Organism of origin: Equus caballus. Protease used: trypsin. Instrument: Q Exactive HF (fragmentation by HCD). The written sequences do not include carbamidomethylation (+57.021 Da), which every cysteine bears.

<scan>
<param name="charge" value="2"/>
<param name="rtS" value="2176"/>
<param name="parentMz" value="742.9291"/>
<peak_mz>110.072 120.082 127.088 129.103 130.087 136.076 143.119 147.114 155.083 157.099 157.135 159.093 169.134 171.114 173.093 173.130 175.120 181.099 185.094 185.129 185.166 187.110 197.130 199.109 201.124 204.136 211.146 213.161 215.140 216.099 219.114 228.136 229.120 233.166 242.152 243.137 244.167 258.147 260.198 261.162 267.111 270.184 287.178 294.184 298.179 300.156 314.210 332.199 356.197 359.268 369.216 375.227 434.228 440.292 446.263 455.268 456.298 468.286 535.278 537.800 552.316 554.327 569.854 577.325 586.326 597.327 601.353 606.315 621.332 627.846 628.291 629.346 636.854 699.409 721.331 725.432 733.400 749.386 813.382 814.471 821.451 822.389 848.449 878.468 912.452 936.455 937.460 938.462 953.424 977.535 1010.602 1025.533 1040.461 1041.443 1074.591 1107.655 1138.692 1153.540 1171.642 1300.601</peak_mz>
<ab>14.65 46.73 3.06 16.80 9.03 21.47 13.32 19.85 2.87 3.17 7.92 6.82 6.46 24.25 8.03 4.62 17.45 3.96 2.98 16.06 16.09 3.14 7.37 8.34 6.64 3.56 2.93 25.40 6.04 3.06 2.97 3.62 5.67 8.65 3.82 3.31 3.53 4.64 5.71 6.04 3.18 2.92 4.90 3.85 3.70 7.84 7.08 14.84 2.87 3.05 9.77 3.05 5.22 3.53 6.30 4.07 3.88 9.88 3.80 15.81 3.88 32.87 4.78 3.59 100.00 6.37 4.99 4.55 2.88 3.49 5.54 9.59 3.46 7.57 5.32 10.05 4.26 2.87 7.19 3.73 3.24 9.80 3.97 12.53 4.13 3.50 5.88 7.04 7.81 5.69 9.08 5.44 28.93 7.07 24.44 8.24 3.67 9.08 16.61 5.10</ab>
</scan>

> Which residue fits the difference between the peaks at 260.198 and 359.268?
The residue matching the gap of 99.070 is valine (V), residue mass 99.068.

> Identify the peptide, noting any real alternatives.
#1 VLTPPVGTVM(+15.99)DVLK	0.99

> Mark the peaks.
129.103,y1-H2O
130.087,y1-NH3
147.114,y1
185.166,a2
213.161,b2
258.147,int(VGT)
260.198,y2
294.184,int(PPV)
314.210,b3
359.268,y3
537.800,y10 2+
554.327,y11-CH4SO 2+
577.325,y11-H2O 2+
586.326,y11 2+
621.332,y5
627.846,y12-H2O 2+
636.854,y12 2+
814.471,y8-CH4SO
821.451,y7
878.468,y8
977.535,y9
1074.591,y10
1171.642,y11

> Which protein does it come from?
Transforming growth factor-beta-induced protein ig-h3 (TGFBI, F6UMQ4), residues 497 to 510.

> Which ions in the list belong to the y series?
y1, y2, y3, y5, y7, y8, y9, y10, y11 and y12.

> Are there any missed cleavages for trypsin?
There are none.

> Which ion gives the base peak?
m/z 586.326 represents y11 2+, namely the last 11 residues (PPVGTVMDVLK), charge 2+.